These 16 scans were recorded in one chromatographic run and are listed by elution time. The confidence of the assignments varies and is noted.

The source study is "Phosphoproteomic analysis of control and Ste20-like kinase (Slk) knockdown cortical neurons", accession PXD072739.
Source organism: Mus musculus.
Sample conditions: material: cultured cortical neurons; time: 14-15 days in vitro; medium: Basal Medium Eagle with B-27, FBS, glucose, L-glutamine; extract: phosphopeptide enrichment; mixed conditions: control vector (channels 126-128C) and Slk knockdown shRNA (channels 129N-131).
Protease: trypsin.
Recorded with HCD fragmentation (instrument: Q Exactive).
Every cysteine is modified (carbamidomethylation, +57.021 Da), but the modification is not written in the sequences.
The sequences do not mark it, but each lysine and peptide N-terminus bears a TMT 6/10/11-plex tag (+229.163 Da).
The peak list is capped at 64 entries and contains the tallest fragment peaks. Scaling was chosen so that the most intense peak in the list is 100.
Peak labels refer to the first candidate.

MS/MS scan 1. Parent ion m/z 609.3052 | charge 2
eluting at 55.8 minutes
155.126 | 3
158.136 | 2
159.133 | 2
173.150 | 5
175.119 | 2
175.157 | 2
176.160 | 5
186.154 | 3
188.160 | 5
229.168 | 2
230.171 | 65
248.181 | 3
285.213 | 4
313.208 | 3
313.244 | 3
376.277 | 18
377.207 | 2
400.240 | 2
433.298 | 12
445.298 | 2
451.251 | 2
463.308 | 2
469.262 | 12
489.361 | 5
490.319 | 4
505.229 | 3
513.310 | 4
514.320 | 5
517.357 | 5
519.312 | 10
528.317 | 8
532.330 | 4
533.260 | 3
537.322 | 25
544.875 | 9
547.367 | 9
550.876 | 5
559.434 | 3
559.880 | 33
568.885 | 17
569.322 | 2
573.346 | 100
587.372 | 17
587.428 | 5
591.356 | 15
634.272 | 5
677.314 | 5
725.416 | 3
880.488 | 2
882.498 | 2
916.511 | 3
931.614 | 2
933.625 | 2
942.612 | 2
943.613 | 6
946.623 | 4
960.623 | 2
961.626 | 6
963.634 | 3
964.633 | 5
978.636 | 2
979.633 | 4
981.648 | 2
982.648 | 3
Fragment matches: 230.171 intact tag, 376.277 y1, 377.207 b1, 400.240 b2-CH4SO, 433.298 y2, 490.319 y3, 533.260 b3-H3PO4, 587.372 y4
Candidate sequences:
1. M[Oxidation]SS[Phospho]PGGK, likely, 70%
2. M[Oxidation]S[Phospho]SPGGK, long shot, 20%

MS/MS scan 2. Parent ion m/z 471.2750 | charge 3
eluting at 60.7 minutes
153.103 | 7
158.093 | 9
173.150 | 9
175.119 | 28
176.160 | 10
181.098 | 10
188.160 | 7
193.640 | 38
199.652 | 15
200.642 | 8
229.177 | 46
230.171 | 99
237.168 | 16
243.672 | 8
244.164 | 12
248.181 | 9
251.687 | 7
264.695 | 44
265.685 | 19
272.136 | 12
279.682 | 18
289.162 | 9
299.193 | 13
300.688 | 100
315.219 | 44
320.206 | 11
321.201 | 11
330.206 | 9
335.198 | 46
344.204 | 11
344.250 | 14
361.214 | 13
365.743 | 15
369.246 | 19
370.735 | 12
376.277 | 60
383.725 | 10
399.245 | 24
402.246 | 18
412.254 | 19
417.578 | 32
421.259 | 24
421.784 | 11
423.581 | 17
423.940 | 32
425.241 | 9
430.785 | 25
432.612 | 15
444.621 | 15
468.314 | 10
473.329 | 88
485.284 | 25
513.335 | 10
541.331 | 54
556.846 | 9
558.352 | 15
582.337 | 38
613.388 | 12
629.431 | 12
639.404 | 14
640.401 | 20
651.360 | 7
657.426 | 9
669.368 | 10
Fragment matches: 193.640 b1++, 230.171 intact tag, 237.168 y2++, 244.164 b2++, 279.682 b3++, 370.735 b5-H3PO4++, 376.277 y1, 421.259 b6-H3PO4++, 473.329 y2, 541.331 b3-NH3, 558.352 b3, 629.431 a4, 640.401 b4-NH3, 657.426 b4
Candidate sequences:
1. RTAVT[Phospho]TPK, likely, 75%
2. RTAVTT[Phospho]PK, long shot, 25%

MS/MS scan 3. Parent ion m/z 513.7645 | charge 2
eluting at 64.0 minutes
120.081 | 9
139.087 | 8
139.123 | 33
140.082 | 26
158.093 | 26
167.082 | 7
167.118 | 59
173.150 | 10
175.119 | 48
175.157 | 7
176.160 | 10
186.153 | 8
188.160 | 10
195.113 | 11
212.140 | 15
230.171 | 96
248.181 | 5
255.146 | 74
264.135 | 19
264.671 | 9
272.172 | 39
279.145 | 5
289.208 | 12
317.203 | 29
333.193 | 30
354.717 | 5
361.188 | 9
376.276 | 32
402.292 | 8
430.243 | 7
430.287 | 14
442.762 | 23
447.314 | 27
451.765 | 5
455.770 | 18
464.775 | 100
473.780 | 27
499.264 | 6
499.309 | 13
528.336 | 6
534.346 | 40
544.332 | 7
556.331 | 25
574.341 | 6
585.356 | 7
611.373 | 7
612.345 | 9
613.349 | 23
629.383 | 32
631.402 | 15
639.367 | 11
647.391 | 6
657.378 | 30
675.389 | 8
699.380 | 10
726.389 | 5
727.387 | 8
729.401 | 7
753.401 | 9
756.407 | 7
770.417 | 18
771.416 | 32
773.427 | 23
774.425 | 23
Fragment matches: 158.093 y1-NH3, 175.119 y1, 230.171 intact tag, 255.146 y2-NH3, 272.172 y2, 289.208 a1, 317.203 b1, 402.292 a2, 430.243 y4, 430.287 b2, 464.775 parent-H3PO4++, 499.264 y5-H3PO4, 499.309 b3-H3PO4, 556.331 b4-H3PO4, 612.345 y6-H3PO4, 657.378 b5-H3PO4
Candidate sequences:
1. SLS[Phospho]GTPR, likely, 80%
2. SLSGT[Phospho]PR, long shot, 15%

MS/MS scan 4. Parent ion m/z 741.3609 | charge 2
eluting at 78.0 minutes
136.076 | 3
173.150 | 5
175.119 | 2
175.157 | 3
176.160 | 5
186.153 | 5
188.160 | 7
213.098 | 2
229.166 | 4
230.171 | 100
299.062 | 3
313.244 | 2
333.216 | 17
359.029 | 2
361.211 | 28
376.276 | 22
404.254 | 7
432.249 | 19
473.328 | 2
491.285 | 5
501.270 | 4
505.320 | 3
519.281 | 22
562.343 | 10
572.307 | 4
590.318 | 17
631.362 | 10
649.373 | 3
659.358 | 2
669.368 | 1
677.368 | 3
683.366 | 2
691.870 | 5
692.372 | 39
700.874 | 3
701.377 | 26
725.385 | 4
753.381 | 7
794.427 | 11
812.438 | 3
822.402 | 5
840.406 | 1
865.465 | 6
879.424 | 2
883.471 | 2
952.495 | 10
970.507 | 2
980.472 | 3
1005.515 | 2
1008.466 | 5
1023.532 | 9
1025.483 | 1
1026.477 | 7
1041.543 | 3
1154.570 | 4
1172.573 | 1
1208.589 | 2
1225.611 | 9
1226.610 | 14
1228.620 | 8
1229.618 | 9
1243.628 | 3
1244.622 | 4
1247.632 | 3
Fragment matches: 136.076 Y immonium, 230.171 intact tag, 333.216 a1, 361.211 b1, 376.276 y1, 404.254 a2, 432.249 b2, 491.285 a3, 501.270 b3-H2O, 505.320 y2, 519.281 b3, 562.343 y3, 572.307 b4-H2O, 590.318 b4, 631.362 y4-H3PO4, 692.372 parent-H3PO4++, 725.385 a5, 753.381 b5, 794.427 y5-H3PO4, 822.402 b6-H3PO4, 865.465 y6-H3PO4, 879.424 b7-H3PO4, 952.495 y7-H3PO4, 1008.466 b8-H3PO4, 1023.532 y8-H3PO4
Candidate sequences:
1. MASAYS[Phospho]GEK, near certain, 99%
Mods: phosphorylation on S6

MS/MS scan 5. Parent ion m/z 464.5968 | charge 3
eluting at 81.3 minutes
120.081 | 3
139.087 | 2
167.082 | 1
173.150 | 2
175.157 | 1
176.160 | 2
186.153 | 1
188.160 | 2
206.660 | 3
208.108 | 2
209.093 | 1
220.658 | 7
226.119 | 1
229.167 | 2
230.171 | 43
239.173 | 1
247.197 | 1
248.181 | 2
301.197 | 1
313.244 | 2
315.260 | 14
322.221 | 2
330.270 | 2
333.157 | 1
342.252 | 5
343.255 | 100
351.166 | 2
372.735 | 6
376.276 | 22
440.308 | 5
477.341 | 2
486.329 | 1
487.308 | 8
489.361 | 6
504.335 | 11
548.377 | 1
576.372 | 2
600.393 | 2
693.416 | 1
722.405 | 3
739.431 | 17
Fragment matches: 226.119 int(PQ), 230.171 intact tag, 301.197 y3++, 315.260 a1, 343.255 b1, 376.276 y1, 440.308 b2, 487.308 y2-NH3, 504.335 y2, 693.416 b5-H3PO4
Candidate sequences:
1. LPPSS[Phospho]PQK, likely, 70%
2. LPPS[Phospho]SPQK, long shot, 30%

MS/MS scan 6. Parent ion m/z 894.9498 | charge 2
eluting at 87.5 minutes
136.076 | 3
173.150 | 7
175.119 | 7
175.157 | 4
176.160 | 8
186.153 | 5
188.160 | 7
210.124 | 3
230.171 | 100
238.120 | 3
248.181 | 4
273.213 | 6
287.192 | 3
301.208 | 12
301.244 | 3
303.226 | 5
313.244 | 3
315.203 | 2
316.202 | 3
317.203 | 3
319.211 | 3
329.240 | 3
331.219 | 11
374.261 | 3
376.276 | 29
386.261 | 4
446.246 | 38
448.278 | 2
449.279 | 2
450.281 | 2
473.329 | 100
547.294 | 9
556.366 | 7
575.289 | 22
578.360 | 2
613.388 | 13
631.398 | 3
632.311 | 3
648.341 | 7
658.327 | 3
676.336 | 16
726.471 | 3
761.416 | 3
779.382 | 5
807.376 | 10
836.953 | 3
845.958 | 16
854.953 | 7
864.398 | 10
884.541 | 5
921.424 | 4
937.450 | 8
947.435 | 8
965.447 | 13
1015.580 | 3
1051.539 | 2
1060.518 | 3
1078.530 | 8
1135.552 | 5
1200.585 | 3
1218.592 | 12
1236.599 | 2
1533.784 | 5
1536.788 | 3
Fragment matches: 230.171 intact tag, 303.226 a1, 331.219 b1, 376.276 y1, 446.246 b2, 473.329 y2, 547.294 a3, 556.366 y3-H3PO4, 575.289 b3, 613.388 y4-H3PO4, 648.341 a4, 658.327 b4-H2O, 676.336 b4, 726.471 y5-H3PO4, 779.382 a5, 807.376 b5, 845.958 parent-H3PO4++, 864.398 b6, 884.541 y7-H3PO4, 937.450 a7, 947.435 b7-H2O, 965.447 b7, 1015.580 y8-H3PO4, 1060.518 b8-H2O, 1078.530 b8, 1135.552 b9, 1218.592 b10-H3PO4
Candidate sequences:
1. TDETMGTLGT[Phospho]PK, near certain, 99%
Mods: phosphorylation on T10

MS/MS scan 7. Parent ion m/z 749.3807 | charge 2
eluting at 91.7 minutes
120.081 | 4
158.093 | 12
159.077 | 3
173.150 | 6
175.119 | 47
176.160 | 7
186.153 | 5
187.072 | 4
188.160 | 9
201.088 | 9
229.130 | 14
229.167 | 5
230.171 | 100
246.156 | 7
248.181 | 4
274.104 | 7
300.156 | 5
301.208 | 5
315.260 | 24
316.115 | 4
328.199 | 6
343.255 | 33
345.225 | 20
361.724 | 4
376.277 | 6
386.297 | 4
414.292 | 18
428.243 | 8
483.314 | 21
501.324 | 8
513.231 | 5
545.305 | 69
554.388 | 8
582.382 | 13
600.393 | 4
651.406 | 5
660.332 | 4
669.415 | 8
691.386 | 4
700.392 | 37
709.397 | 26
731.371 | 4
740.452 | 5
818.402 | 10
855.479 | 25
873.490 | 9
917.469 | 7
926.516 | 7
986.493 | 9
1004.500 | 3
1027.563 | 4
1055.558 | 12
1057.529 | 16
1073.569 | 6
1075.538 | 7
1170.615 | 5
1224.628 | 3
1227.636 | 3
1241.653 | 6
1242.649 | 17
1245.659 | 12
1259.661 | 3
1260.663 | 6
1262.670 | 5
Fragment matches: 158.093 y1-NH3, 159.077 int(SA), 175.119 y1, 187.072 int(AD), 201.088 int(AE), 229.130 y2-NH3, 230.171 intact tag, 246.156 y2, 274.104 int(SAD), 300.156 int(AEV), 315.260 a1, 316.115 int(DAE), 328.199 y3-NH3, 343.255 b1, 345.225 y3, 386.297 a2, 414.292 b2, 483.314 b3-H3PO4, 545.305 y5, 582.382 b4-H3PO4, 660.332 y6, 669.415 b5-H3PO4, 700.392 parent-H3PO4++, 731.371 y7, 740.452 b6-H3PO4, 818.402 y8, 855.479 b7-H3PO4, 917.469 y9, 926.516 b8-H3PO4, 986.493 y10-H3PO4, 1055.558 b9-H3PO4, 1057.529 y11-H3PO4
Candidate sequences:
1. LAS[Phospho]VSADAEVAR, very likely, 95%
Mods: phosphorylation on S3

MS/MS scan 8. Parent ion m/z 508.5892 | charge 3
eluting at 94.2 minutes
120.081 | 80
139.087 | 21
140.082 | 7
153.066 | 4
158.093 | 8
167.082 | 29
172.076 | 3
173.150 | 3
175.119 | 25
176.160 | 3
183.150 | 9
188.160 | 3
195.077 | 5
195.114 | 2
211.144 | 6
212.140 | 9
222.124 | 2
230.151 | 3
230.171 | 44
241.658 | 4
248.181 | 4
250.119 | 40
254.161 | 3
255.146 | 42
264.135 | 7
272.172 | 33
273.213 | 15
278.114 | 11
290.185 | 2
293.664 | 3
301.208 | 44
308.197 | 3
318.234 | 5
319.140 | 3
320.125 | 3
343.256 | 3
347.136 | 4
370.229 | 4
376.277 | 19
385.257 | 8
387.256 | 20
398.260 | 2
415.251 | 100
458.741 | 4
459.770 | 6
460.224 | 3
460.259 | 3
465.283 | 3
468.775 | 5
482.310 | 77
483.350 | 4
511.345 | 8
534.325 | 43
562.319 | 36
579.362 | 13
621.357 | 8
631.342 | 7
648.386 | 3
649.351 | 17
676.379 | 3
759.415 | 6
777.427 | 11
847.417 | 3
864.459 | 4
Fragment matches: 120.081 F immonium, 158.093 y1-NH3, 175.119 y1, 183.150 int(PL-CO), 195.114 int(PP), 211.144 int(PL), 230.171 intact tag, 241.658 y4++, 254.161 y2-H2O, 255.146 y2-NH3, 272.172 y2, 273.213 a1, 290.185 y5++, 301.208 b1, 308.197 int(PPL), 385.257 y3, 387.256 a2, 415.251 b2, 465.283 y4-NH3, 482.310 y4, 534.325 a3, 562.319 b3, 579.362 y5, 621.357 a4, 631.342 b4-H2O, 648.386 y6-H3PO4, 649.351 b4, 777.427 y7-H3PO4, 847.417 b6-H3PO4, 864.459 y8-H3PO4
Candidate sequences:
1. ANFSES[Phospho]PPLPR, near certain, 99%
Mods: phosphorylation on S6

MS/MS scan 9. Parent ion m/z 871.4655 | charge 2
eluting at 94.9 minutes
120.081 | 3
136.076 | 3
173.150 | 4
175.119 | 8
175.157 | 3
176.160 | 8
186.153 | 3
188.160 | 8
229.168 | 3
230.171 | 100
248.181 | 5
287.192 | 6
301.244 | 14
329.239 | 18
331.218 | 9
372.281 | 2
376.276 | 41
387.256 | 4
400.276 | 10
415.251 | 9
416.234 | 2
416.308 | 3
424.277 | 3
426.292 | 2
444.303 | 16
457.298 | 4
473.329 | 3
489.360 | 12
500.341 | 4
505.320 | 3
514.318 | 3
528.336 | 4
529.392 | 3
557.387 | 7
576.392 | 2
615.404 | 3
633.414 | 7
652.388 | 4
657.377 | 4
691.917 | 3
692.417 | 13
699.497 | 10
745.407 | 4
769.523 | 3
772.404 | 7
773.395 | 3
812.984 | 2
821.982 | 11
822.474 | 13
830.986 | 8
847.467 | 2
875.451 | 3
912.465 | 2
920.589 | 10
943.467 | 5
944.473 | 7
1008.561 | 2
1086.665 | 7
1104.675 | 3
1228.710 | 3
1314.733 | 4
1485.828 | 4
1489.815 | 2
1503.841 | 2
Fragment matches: 230.171 intact tag, 287.192 b1, 376.276 y1, 387.256 a2, 415.251 b2, 489.360 y2, 500.341 a3, 528.336 b3, 576.392 y3, 615.404 y4-H2O, 633.414 y4, 657.377 b4, 772.404 b5, 822.474 parent-H3PO4++, 912.465 b7-H3PO4
Candidate sequences:
1. GQLEDS[Phospho]AVGSLK, near certain, 99%
Mods: phosphorylation on S6

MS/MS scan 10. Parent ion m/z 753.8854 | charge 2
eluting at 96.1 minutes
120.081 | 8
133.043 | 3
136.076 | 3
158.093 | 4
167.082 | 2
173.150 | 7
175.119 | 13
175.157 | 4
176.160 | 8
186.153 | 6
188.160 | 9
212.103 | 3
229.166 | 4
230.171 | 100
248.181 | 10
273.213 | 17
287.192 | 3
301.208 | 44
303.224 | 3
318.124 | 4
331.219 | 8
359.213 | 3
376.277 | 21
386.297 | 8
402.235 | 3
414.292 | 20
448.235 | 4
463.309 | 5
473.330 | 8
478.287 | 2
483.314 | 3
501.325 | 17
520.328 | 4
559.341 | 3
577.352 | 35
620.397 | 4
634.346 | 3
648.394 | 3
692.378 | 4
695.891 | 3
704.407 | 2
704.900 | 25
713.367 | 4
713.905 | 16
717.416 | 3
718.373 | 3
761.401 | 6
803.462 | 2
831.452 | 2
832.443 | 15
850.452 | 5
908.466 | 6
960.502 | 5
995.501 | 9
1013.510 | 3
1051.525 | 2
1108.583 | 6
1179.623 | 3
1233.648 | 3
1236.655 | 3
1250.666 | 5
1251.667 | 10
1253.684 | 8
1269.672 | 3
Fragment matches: 120.081 F immonium, 230.171 intact tag, 273.213 a1, 301.208 b1, 376.277 y1, 386.297 a2, 414.292 b2, 463.309 y2, 473.330 a3, 483.314 b3-H2O, 501.325 b3, 520.328 y3, 559.341 y4-H2O, 577.352 y4, 620.397 a4, 648.394 b4, 692.378 y5, 704.900 parent-H3PO4++, 717.416 b5-H3PO4, 761.401 y6-H3PO4, 832.443 b6-H3PO4, 908.466 y7-H3PO4, 995.501 y8-H3PO4, 1108.583 y9-H3PO4
Candidate sequences:
1. ALSFS[Phospho]DGGSK, near certain, 99%
Mods: phosphorylation on S5

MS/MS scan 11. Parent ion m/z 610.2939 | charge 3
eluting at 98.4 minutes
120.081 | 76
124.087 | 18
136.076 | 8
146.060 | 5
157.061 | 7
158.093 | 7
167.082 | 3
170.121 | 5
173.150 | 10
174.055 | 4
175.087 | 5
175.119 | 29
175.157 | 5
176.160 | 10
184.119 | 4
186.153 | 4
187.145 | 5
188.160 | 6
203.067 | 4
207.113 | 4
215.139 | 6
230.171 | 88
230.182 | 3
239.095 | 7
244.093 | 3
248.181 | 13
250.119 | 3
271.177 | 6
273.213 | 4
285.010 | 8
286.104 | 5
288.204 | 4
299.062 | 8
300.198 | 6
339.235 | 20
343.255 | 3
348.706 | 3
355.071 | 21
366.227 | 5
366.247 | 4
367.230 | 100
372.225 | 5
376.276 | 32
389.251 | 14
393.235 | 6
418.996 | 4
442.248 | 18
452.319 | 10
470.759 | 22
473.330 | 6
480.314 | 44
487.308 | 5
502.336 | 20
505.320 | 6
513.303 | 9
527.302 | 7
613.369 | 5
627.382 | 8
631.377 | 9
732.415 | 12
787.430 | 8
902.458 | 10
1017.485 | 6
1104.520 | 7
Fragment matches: 120.081 F immonium, 158.093 y1-NH3, 175.119 y1, 184.119 b1++, 187.145 int(LT-CO), 203.067 int(SD), 215.139 int(LT), 230.171 intact tag, 271.177 y2-NH3, 288.204 y2, 339.235 a1, 348.706 b4-H2O++, 367.230 b1, 372.225 y3-NH3, 389.251 y3, 452.319 a2, 480.314 b2, 502.336 y4, 613.369 y5-H2O, 627.382 b3, 631.377 y5, 787.430 y7-H3PO4, 902.458 y8-H3PO4, 1017.485 y9-H3PO4, 1104.520 y10-H3PO4
Candidate sequences:
1. HIFSDDS[Phospho]SELTIR, toss-up, 45%
2. HIFSDDSS[Phospho]ELTIR, toss-up, 40%
3. HIFS[Phospho]DDSSELTIR, long shot, 10%

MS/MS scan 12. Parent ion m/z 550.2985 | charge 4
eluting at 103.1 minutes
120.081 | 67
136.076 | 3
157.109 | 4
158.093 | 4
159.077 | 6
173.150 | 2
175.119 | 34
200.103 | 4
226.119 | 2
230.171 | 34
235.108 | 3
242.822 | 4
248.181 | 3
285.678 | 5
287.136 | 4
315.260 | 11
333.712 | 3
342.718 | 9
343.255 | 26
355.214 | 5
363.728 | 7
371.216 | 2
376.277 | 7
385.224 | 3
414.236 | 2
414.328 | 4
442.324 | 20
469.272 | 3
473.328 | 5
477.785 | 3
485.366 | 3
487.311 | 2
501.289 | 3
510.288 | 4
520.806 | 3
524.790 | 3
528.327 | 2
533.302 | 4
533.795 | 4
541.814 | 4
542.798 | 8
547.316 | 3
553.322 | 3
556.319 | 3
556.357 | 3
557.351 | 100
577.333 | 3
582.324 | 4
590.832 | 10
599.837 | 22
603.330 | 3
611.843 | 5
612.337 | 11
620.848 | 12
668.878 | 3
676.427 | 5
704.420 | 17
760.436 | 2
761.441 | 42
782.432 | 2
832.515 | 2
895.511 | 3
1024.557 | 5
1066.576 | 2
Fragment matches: 120.081 F immonium, 157.109 y1-H2O, 158.093 y1-NH3, 159.077 int(SA), 175.119 y1, 200.103 int(AQ), 230.171 intact tag, 285.678 y5-H3PO4++, 287.136 int(SAQ), 315.260 a1, 343.255 b1, 363.728 y6-H3PO4++, 371.216 y3-NH3, 414.328 a2, 442.324 b2, 477.785 y8-H3PO4++, 487.311 y4, 541.814 y9-H3PO4++, 557.351 b3, 577.333 y10-H3PO4++, 620.848 y11-H3PO4++, 676.427 a4, 704.420 b4, 761.441 b5
Candidate sequences:
1. LVDFGVSAQLDRT[Phospho]VGRR, near certain, 99%
Mods: phosphorylation on T13

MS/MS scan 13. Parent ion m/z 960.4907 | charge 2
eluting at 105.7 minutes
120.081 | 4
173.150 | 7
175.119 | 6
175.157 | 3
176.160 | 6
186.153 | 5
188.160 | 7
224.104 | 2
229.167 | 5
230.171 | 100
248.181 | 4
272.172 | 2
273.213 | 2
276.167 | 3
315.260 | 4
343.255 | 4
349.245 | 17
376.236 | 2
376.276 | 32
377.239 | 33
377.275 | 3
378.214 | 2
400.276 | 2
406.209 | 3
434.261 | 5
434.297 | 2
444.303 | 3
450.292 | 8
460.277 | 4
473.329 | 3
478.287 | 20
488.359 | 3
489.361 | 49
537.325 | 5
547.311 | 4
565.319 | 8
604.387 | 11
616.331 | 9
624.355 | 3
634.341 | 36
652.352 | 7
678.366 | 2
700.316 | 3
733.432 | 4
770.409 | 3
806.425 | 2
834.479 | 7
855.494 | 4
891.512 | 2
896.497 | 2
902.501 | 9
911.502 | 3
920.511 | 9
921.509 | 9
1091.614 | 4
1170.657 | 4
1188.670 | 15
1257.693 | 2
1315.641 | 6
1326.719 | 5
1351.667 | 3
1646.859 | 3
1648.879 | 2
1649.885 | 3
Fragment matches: 120.081 F immonium, 230.171 intact tag, 349.245 a1, 376.276 y1, 377.239 b1, 450.292 a2, 460.277 b2-H2O, 478.287 b2, 489.361 y2, 537.325 a3, 547.311 b3-H2O, 565.319 b3, 604.387 y3, 634.341 b4-H3PO4, 733.432 y4, 834.479 y5, 911.502 parent-H3PO4++, 921.509 y6, 1091.614 y8, 1170.657 y9-H2O, 1188.670 y9, 1257.693 y10-H3PO4
Candidate sequences:
1. FTSS[Phospho]PGLSTEDLK, near certain, 99%
Mods: phosphorylation on S4

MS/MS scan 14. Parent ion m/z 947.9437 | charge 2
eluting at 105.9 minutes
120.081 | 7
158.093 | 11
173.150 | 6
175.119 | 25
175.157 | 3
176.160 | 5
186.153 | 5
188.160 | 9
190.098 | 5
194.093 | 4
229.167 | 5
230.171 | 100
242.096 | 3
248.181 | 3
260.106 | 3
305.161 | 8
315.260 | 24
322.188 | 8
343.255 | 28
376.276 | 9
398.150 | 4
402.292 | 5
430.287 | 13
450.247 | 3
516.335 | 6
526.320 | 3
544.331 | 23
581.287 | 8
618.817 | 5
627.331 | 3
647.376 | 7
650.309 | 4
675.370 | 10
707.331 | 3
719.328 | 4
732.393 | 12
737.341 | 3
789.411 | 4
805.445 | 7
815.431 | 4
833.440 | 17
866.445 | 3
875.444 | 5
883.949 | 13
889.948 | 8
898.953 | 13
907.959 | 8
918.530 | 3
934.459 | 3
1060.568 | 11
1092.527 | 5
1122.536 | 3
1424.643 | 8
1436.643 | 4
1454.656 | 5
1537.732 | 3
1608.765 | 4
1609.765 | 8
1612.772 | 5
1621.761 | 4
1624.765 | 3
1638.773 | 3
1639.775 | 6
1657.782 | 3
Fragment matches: 120.081 F immonium, 158.093 y1-NH3, 175.119 y1, 230.171 intact tag, 260.106 int(MQ), 305.161 y2-NH3, 315.260 a1, 322.188 y2, 343.255 b1, 402.292 a2, 430.287 b2, 450.247 y3, 516.335 a3, 526.320 b3-H2O, 544.331 b3, 581.287 y4, 647.376 a4, 650.309 y5-H3PO4, 675.370 b4, 732.393 b5, 737.341 y6-H3PO4, 805.445 a6, 815.431 b6-H2O, 833.440 b6, 898.953 parent-H3PO4++, 1060.568 b8, 1122.536 y10-H3PO4, 1454.656 y13-H3PO4
Candidate sequences:
1. LSNMGTLNSS[Phospho]MQFR, very likely, 90%
2. LSNMGTLNS[Phospho]SMQFR, long shot, 10%
Mods: phosphorylation on S10

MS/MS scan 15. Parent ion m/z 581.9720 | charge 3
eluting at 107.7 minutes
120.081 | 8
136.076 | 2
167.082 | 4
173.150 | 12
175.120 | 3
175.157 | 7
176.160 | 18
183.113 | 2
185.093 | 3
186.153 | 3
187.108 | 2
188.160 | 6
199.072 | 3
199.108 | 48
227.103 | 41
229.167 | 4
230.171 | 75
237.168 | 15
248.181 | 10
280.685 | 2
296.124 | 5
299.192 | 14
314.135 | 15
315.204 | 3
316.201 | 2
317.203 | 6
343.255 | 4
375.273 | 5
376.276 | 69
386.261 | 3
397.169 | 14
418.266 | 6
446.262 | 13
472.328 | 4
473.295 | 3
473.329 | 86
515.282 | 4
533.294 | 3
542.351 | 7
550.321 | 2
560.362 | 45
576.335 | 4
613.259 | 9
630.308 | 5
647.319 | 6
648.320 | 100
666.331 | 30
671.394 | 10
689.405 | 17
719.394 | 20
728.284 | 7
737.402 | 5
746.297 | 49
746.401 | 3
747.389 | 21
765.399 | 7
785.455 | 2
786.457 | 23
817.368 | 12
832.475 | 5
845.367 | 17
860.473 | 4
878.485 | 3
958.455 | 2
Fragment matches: 120.081 F immonium, 167.082 int(SP-H2O), 185.093 int(SP), 199.108 int(PE-CO), 227.103 int(PE), 230.171 intact tag, 237.168 y2++, 280.685 y3++, 296.124 int(PES-H2O), 314.135 int(PES), 376.276 y1, 397.169 b1, 446.262 b2-H3PO4, 473.329 y2, 533.294 b3-H3PO4, 542.351 y3-H2O, 560.362 y3, 613.259 b3-H2O, 648.320 b4-H3PO4, 671.394 y4-H2O, 689.405 y4, 728.284 b4-H2O, 746.297 b4, 747.389 b5-H3PO4, 786.457 y5, 817.368 a5, 845.367 b5, 860.473 b6-H3PO4, 958.455 b6
Candidate sequences:
1. S[Phospho]FSDVLPESPK, very likely, 95%
Mods: phosphorylation on S1

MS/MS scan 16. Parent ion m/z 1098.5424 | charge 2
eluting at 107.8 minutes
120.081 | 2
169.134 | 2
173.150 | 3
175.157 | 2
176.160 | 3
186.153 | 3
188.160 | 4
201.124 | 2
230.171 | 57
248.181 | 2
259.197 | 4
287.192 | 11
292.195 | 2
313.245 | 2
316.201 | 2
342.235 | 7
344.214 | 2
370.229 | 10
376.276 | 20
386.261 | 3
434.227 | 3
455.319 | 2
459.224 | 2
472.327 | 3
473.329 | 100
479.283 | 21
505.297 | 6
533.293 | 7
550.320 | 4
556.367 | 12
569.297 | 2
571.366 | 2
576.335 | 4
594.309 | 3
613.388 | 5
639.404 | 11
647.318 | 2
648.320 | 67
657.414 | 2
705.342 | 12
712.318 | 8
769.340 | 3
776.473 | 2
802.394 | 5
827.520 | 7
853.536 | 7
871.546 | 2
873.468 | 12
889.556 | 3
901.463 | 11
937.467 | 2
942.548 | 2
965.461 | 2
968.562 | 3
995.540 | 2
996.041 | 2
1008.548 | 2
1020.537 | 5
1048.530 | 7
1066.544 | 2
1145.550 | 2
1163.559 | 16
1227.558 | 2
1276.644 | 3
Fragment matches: 120.081 F immonium, 230.171 intact tag, 259.197 a1, 287.192 b1, 370.229 b2-CH4SO, 376.276 y1, 434.227 b2, 455.319 y2-H2O, 459.224 int(PVFD), 473.329 y2, 533.293 b3-CH4SO, 556.367 y3-H3PO4, 569.297 a3, 648.320 b4-CH4SO, 657.414 y4-H3PO4, 705.342 b5-CH4SO, 712.318 b4, 769.340 b5, 802.394 b6-CH4SO, 871.546 y6-H3PO4, 901.463 b7-CH4SO, 937.467 a7, 965.461 b7, 1048.530 b8-CH4SO, 1066.544 y7-H2O, 1163.559 b9-CH4SO, 1227.558 b9, 1276.644 b10-CH4SO
Candidate sequences:
1. GM[Oxidation]YDGPVFDLTTT[Phospho]PK, very likely, 90%
Mods: oxidation on M2 and phosphorylation on T13